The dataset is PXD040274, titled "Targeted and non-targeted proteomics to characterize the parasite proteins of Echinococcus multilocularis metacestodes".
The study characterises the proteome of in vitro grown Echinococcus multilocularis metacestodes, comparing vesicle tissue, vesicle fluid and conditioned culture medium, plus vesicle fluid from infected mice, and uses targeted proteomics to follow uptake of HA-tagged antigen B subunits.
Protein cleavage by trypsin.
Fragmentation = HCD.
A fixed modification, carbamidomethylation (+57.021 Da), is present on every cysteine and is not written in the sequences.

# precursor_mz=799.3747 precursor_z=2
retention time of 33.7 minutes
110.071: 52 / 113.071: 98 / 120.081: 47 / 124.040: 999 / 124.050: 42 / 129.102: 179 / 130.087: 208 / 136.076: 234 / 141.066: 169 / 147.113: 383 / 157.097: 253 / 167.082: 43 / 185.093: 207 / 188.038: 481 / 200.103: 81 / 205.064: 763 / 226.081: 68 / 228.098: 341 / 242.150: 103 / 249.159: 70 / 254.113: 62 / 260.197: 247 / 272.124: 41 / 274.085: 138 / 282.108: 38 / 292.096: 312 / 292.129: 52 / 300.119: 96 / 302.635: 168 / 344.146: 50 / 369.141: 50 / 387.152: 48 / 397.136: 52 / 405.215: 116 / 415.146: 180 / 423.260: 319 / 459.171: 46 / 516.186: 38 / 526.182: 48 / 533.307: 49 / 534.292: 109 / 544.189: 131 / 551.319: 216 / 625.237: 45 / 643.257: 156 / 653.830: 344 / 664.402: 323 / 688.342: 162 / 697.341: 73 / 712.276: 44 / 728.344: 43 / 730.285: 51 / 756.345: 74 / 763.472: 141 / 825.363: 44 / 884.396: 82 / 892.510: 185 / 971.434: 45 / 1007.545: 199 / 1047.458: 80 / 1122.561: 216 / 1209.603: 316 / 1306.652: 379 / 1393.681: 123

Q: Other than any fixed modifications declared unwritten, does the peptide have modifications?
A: Yes, the peptide has oxidation on M2.

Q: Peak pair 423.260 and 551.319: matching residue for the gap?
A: Between the peaks lies a gap of 128.059, matching glutamine (Q), for which the residue mass is 128.059.

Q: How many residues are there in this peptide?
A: It contains 14 residues.

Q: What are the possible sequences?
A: GM[Oxidation]SPSDDEVLQYIK
Conf.: 99%

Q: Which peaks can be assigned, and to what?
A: y1-H2O 129.10; y1-NH3 130.09; immonium Y 136.08; b2-CH4SO 141.07; y1 147.11; int. SP-CO 157.10; int. SP-H2O 167.08; int. SP 185.09; b2 205.06; b3-CH4SO 228.10; int. LQ 242.15; int. SPS-H2O 254.11; y2 260.20; int. SPS 272.12; b3-H2O 274.09; int. PSD-H2O 282.11; b3 292.10; int. QY 292.13; int. PSD 300.12; int. DEV 344.15; int. SPSD 387.15; int. LQY 405.22; int. PSDD 415.15; y3 423.26; int. DDEV 459.17; y4-H2O 533.31; y4-NH3 534.29; int. PSDDE 544.19; y4 551.32; int. PSDDEV 643.26; y11^2 653.83; y5 664.40; y12-H2O^2 688.34; y12^2 697.34; y6 763.47; y7 892.51; y8 1007.55; y9 1122.56; y10 1209.60; y11 1306.65; y12 1393.68

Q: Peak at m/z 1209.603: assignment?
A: m/z 1209.603 is due to y10, that is, the last 10 residues (SDDEVLQYIK), charge 1+.